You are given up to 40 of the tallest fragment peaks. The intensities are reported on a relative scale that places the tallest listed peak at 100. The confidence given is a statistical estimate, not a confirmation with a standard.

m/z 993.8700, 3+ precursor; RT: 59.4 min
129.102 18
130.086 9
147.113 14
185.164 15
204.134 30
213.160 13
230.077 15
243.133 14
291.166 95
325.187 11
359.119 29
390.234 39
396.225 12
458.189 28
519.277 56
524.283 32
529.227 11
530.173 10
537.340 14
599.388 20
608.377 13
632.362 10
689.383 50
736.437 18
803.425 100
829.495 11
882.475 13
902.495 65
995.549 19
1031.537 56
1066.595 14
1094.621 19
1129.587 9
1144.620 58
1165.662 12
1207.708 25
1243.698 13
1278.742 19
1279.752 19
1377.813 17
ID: LVPGGLAQSTGLLAVNDEVLEVNGIEVSGK picked at isotope +1 (0.80); LVPGGLAQSTGLLAVN[+0.9840]DEVLEVNGIEVSGK (0.10)
Protein match: Partitioning defective 6 homolog beta (PARD6B, Q9BYG5); Protein positions: 197-226; Precursor neutral mass: 2978.588 Da (M+1 peak)
Peaks accounted for for the first candidate:
- 803.43: y8
- 291.17: y3
- 902.50: y9
- 1144.62: y11
- 1031.54: y10
- 519.28: y5
- 689.38: y7
- 390.23: y4
- 524.28: int PGGLAQ
- 204.13: y2
- 359.12: int NDE
- 458.19: int VNDE
- 1207.71: b13
- 1094.62: b12
- 1279.75: b14 iso1
- 1278.74: b14
- 736.44: b8
- 129.10: y1-H2O
- 1377.81: b15
- 185.16: a2
- 230.08: int ND
- 147.11: y1
- 243.13: int LE
- 537.34: b6
- 608.38: b7
- 213.16: b2
- 1243.70: y12
- 396.23: int PGGLA
- 325.19: int PGGL
- 632.36: y6
- 130.09: y1-NH3

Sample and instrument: The biological source of the sample is Homo sapiens. Protease used: trypsin. Peptides were fragmented with HCD.